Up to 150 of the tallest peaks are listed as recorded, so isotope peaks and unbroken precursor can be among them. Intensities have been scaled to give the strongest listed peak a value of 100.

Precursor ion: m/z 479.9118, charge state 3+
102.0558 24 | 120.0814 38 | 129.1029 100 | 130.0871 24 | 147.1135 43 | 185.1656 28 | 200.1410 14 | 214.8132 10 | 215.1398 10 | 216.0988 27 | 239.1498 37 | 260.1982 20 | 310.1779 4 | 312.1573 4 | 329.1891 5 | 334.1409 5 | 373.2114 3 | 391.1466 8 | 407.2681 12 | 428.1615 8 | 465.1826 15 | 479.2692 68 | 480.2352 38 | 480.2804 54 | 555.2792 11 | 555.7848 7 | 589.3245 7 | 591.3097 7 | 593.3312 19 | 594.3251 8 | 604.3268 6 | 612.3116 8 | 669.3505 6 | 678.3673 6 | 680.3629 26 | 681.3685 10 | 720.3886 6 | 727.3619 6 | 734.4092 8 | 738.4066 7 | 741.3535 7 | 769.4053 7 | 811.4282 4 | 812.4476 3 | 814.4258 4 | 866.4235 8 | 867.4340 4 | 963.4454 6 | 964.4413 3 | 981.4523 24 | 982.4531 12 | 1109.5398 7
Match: TNIKDGESGEFLK, 99%
Formula: C62H100N16O23 | Calculated monoisotopic mass: 1436.7147 Da | Explained intensity: 52% | Cleavages seen: 9 of 12 | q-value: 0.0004 | Species: Plasmodium falciparum | Precursor neutral mass: 1436.714 Da
Ion assignments: 129.10 = y1-H2O, 147.11 = y1, 120.08 = imm F, 216.10 = b2, 680.36 = y6, 130.09 = y1-NH3, 102.06 = imm E, 981.45 = y9, 260.20 = y2, 593.33 = y5, 407.27 = y3, 982.45 = y9 M+1, 555.28 = y10++, 681.37 = y6 M+1, 866.42 = y8, 1109.54 = y10, 555.78 = y10++ M+1, 963.45 = y9-H2O, 334.14 = int. GEF, 312.16 = b3-NH3, 867.43 = y8 M+1, 964.44 = y9-H2O M+1

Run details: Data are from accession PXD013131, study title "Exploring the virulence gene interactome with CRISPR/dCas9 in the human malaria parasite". The sample under study is from Plasmodium falciparum 3D7. Formaldehyde cross-linked ring-stage parasites, nuclear chromatin sonicated, anti-HA immunoprecipitation of dCas9-3HA, on-bead trypsin/LysC digestion, C18 StageTip desalting; nanoLC-MS/MS data-dependent label-free on Q Exactive HF-X. Conditions of this sample: strain: 3D7. Proteins were digested with trypsin. The measurements used Q Exactive HF-X as the mass spectrometer and HCD for fragmentation.